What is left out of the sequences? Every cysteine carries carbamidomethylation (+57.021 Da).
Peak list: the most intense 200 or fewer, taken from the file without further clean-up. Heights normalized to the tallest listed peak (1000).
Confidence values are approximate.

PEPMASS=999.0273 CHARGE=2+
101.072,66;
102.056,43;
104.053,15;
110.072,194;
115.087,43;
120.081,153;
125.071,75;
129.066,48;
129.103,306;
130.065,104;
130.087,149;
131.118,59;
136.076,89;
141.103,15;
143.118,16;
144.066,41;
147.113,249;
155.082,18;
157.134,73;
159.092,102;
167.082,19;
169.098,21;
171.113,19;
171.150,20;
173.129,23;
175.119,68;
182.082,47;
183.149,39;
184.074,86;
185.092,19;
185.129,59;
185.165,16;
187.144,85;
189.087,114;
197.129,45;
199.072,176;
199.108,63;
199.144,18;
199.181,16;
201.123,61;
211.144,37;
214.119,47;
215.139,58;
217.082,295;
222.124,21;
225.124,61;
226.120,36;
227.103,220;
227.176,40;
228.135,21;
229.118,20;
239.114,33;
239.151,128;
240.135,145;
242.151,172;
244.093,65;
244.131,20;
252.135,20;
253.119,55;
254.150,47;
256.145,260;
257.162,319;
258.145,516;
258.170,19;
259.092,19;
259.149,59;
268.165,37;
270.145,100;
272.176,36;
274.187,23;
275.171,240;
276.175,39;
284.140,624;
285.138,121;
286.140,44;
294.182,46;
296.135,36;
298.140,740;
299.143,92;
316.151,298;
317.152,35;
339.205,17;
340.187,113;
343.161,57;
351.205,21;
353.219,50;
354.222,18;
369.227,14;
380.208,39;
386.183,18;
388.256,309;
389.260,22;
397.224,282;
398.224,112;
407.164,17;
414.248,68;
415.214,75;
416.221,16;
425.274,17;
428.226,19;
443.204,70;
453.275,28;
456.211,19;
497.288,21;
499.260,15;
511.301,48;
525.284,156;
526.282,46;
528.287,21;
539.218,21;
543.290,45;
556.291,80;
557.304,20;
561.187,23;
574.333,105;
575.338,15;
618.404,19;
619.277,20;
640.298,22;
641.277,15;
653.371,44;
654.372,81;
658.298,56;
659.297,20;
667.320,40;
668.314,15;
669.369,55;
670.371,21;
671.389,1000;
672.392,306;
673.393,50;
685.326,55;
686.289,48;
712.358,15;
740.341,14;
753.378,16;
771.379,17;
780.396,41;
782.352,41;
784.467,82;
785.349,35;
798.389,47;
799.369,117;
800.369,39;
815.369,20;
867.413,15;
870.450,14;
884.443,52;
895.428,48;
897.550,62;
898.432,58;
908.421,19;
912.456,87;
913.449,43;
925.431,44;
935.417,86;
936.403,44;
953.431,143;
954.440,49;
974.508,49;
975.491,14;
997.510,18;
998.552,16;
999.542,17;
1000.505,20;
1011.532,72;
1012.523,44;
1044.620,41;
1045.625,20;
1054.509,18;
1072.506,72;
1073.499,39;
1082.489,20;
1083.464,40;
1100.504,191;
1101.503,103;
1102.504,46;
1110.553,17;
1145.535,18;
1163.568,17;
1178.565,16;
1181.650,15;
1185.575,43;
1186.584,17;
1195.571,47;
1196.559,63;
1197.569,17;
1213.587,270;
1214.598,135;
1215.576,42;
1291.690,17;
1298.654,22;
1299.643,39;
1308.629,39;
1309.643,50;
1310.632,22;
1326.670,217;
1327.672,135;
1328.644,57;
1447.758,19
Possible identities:
- DTVVNEGTHFLIPWLQK	0.99
Theoretical neutral mass: 1996.0418 Da | Protein: Prohibitin (NCU08946, Q1K6R7) | Organism: Neurospora crassa
Fragment assignments:
101.072	imm Q
102.056	imm E
110.072	imm H
120.081	imm F
129.103	y1-H2O
130.087	y1-NH3
147.113	y1
159.092	imm W
171.150	int. VV-CO
173.129	int. TV-CO
183.149	int. IP-CO
189.087	a2
199.072	b2-H2O
199.144	int. VV
199.181	int. LI-CO
201.123	int. TV
211.144	int. IP
214.119	int. VN
217.082	b2
227.176	int. LI
239.114	int. TH
242.151	int. LQ
244.093	int. NE
256.145	int. PW-CO
257.162	y2-H2O
258.145	y2-NH3
259.149	y2-NH3 M+1
275.171	y2
276.175	y2 M+1
284.140	int. PW
296.135	int. GTH
298.140	b3-H2O
299.143	b3-H2O M+1
316.151	b3
317.152	b3 M+1
343.161	int. VNE
386.183	int. THF
388.256	y3
389.260	y3 M+1
397.224	int. IPW
398.224	int. IPW M+1
415.214	b4
416.221	b4 M+1
428.226	int. WLQ
443.204	int. GTHF
511.301	int. HFLI
525.284	int. PWLQ
557.304	y4-NH3
574.333	y4
575.338	y4 M+1
640.298	b6-H2O
641.277	b6-NH3
654.372	y5-NH3
658.298	b6
659.297	b6 M+1
671.389	y5
672.392	y5 M+1
673.393	y5 M+2
712.358	b13++
784.467	y6
897.550	y7
925.431	a9
935.417	b9-H2O
936.403	b9-NH3
953.431	b9
954.440	b9 M+1
1044.620	y8
1045.625	y8 M+1
1072.506	a10
1082.489	b10-H2O
1083.464	b10-NH3
1100.504	b10
1101.503	b10 M+1
1102.504	b10 M+2
1195.571	b11-H2O
1196.559	b11-NH3
1197.569	b11-NH3 M+1
1213.587	b11
1214.598	b11 M+1
1309.643	b12-NH3
1326.670	b12
1327.672	b12 M+1

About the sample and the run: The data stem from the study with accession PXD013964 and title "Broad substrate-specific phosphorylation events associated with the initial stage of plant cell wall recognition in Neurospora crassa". The material is from Neurospora crassa. Proteolysis was carried out with trypsin. Instrument | Q Exactive.